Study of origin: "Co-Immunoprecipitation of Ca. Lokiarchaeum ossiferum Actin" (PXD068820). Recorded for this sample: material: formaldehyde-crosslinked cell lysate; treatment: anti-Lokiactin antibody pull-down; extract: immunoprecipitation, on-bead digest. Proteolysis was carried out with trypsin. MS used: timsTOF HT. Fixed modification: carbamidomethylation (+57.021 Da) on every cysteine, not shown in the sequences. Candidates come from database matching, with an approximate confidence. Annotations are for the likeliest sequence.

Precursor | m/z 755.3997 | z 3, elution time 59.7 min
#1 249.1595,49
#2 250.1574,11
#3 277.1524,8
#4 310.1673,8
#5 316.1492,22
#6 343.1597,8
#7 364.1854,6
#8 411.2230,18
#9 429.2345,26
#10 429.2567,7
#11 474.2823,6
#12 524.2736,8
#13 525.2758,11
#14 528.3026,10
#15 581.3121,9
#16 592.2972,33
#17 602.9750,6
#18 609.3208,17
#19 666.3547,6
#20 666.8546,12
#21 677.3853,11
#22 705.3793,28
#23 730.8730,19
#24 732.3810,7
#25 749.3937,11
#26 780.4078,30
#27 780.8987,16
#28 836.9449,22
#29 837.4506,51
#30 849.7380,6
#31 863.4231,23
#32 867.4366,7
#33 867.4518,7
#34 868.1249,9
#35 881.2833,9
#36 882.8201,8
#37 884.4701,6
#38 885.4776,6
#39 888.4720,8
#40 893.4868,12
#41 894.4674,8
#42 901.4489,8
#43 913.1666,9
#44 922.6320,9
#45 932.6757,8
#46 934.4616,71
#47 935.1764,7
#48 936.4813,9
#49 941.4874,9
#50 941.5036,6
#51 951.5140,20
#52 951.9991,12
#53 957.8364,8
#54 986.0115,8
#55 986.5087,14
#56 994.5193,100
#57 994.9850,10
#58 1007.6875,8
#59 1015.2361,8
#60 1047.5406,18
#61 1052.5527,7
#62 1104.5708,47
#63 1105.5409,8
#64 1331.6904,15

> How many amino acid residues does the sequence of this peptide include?
20 residues long.

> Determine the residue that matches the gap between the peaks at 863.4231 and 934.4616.
Gap of 71.0385 observed, consistent with residue mass 71.0371 for alanine (A).

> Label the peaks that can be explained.
y3 +TYK 411.22, y7 863.42, y8 +A 934.46, y9²⁺ +I 524.27, y10 +G 1104.57, y11²⁺ +L 609.32, y12 +N 1331.69, y12²⁺ 666.35, y13²⁺ +E 730.87, y14²⁺ +V 780.41, y15²⁺ +I 836.94, y16²⁺ +L 893.49, y18²⁺ +SD 994.52, b2 +YI 277.15, b3 +S 364.19, b5 +DL 592.30, b6 +I 705.38, b9 +VEN 1047.54, y18-NH3²⁺ 986.01, a2 249.16, a6 677.39, prec-H2O³⁺ 749.39, int. ISD 316.15, int. VEN 343.16, int. ISDL 429.23, y18-NH3²⁺ isotope 986.51

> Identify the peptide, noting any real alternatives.
YISDLIVENLGIADSHITYK
Est. probability: 0.99

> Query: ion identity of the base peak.
m/z 994.5193 is y18²⁺: the last 18 residues (SDLIVENLGIADSHITYK), charge 2+.

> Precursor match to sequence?
Using the theoretical m/z of 755.3985, one obtains an error of +1.6 ppm.